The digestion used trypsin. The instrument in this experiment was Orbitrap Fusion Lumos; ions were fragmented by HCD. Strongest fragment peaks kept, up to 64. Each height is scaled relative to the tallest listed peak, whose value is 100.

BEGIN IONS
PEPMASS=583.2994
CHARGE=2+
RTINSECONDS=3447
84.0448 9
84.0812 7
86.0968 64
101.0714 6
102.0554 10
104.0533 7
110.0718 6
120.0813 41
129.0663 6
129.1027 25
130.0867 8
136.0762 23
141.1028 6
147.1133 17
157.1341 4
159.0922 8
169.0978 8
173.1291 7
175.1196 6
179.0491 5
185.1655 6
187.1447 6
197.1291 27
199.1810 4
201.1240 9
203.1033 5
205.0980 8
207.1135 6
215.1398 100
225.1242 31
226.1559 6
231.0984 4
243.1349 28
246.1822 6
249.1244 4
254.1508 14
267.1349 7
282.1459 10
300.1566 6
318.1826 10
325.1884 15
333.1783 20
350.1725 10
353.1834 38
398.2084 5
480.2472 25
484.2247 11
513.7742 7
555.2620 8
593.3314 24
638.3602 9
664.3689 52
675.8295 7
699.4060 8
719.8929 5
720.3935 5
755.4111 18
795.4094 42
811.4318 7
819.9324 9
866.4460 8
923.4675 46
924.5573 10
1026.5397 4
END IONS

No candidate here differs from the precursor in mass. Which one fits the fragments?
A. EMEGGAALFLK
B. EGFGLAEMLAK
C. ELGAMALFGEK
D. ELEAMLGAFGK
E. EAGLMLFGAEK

ELGAMALFGEK (C). Matched b and y ions per candidate: 1 for A, 1 for B, 11 for C, 3 for D and 4 for E.

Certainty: confident, 99%
Interpreted peaks: y1 at 147.1133, y3 at 333.1783, y4 at 480.2472, y5 at 593.3314, y6 at 664.3689, y7 at 795.4094, y7++ at 398.2084, y8 at 866.4460, y9 at 923.4675, b2 at 243.1349, b3 at 300.1566, y1-H2O at 129.1027, y1-NH3 at 130.0867, b2-H2O at 225.1242, b3-H2O at 282.1459, b4-H2O at 353.1834, b5-H2O at 484.2247, b6-H2O at 555.2620, a1 at 102.0554, a2 at 215.1398, internal GA-CO at 101.0714, internal GA at 129.0663, internal FG at 205.0980, internal LFG at 318.1826, immonium E-H2O at 84.0448, immonium K-NH3 at 84.0812, immonium L/I at 86.0968, immonium M at 104.0533, immonium F at 120.0813